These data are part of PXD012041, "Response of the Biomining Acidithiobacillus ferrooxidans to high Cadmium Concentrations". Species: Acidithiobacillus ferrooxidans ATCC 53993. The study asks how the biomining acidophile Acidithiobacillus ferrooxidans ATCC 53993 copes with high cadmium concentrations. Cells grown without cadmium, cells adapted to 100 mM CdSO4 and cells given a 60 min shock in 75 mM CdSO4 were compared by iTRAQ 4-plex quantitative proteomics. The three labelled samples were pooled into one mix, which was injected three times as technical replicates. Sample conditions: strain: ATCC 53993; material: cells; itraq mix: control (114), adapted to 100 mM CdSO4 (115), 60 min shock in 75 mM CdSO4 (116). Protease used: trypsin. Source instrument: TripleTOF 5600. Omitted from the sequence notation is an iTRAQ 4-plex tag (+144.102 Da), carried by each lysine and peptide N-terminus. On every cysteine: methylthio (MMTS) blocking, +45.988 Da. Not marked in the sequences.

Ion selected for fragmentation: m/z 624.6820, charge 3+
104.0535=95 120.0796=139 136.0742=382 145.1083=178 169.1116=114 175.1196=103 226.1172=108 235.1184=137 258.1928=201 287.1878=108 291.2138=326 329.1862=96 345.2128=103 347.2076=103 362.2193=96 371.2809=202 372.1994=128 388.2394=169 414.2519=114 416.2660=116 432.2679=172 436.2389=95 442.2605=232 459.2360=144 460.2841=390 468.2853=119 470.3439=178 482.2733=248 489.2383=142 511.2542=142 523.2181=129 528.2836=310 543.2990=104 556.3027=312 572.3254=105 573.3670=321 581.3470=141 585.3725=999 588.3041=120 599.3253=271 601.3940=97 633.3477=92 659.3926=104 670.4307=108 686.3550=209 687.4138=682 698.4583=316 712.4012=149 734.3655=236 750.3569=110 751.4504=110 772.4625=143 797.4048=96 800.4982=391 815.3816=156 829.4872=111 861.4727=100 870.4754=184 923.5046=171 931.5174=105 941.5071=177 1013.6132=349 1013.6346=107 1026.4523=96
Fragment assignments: y1 (175.1196), y5 (528.2836), y6 (599.3253), y7 (712.4012), y9 (870.4754), y10 (941.5071), b2 (347.2076), b3 (460.2841), b4 (573.3670), b5 (687.4138), b6 (800.4982), y5-NH3 (511.2542), y10-H2O (923.5046), internal TLLN (442.2605), immonium M (104.0535), intact tag (145.1083)
Interpretation: TTLLNLMAGTLAPQAGR
P(correct): 99%
Next best: -
Modified residues: only the fixed ones; Chemical formula: C78[13C]3H142N23[15N]O24S; Calculated mass: 1871.0421 Da; Share of listed intensity explained: 32%; Protein match: ABC transporter ATP-binding protein (DN052_07410, A0A2W1K700); Residues: 46-62; Species: Acidithiobacillus ferrooxidans; Residues the ladder does not order: T1-T2, G9-T10, P13-G16